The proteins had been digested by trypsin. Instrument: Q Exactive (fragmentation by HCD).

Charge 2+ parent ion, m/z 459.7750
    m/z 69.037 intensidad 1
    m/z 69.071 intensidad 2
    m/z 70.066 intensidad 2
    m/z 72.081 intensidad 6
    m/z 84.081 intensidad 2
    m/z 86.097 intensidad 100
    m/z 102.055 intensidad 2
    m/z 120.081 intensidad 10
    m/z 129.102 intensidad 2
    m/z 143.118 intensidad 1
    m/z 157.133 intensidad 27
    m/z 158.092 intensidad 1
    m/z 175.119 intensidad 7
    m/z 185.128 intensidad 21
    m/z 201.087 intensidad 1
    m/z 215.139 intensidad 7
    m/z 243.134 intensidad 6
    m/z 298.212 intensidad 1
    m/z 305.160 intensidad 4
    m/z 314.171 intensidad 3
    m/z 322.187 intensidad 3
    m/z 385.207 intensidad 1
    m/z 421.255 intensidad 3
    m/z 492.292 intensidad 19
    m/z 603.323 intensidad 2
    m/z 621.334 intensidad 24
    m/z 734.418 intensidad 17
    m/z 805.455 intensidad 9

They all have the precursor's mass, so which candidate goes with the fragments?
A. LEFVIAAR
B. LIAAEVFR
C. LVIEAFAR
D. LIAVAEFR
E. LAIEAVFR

The answer is E.

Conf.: 99%
Explained peaks: y1+ at 175.119, y2+ at 322.187, y3+ at 421.255, y4+ at 492.292, y5+ at 621.334, y6+ at 734.418, y7+ at 805.455, b2+ at 185.128, b3+ at 298.212, y1-NH3+ at 158.092, y2-NH3+ at 305.160, y5-H2O+ at 603.323, a2+ at 157.133, EA internal at 201.087, IE-CO internal at 215.139, IE internal at 243.134, AIE internal at 314.171, AIEA internal at 385.207, immonium V at 72.081, immonium L/I at 86.097, immonium E at 102.055, immonium F at 120.081